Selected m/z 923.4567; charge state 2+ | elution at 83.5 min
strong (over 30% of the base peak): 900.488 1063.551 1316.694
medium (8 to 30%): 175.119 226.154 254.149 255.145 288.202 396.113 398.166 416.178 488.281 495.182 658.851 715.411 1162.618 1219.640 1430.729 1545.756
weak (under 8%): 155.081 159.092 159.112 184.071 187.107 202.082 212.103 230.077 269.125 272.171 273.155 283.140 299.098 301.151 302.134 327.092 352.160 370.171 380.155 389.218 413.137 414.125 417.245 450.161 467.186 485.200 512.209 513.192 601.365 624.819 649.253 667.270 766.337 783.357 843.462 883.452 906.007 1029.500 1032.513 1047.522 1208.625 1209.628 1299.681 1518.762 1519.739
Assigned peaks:
y1 +R 175.119
y2 +I 288.202
y3 +E 417.245
y4 +A 488.281
y5 +I 601.365
y6 +N 715.411
y7 +Q 843.462
y8 +G 900.488
y9 +Y 1063.551
y10 +V 1162.618
y11 +G 1219.640
y12 +P 1316.694
y12^2+ 658.851
y13 +N 1430.729
y14 +D 1545.756
b3 +GGS 202.082
b4 +V 301.151
b5 +D 416.178
b9 783.357
b3-H2O 184.071
b4-H2O 283.140
b5-H2O 398.166
b6-H2O 512.209
b6-NH3 513.192
b8-NH3 667.270
b9-NH3 766.337
a4 273.155
int PG 155.081
int SV-CO 159.112
int SV 187.107
int NP 212.103
int DN 230.077
int PGV 254.149
int NPG 269.125
int SVD 302.134
Best match: GGSVDNPGVYGQNIAEIR
Est. probability: 0.99
Could also be: none
Mods: none
Calculated mass: 1844.9017 Da
Error: -1.5 ppm
Protein's organism: Ruegeria pomeroyi
Neutral mass: 1844.899 Da
Residues the ladder does not order: G1-S3

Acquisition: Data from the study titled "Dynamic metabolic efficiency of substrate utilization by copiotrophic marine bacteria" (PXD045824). The study covers Alteromonas macleodii and Ruegeria pomeroyi DSS-3. Conditions of this sample: strain: DSS-3; material: cells; medium: acetate. Proteins were digested with trypsin. The data come from Orbitrap Fusion.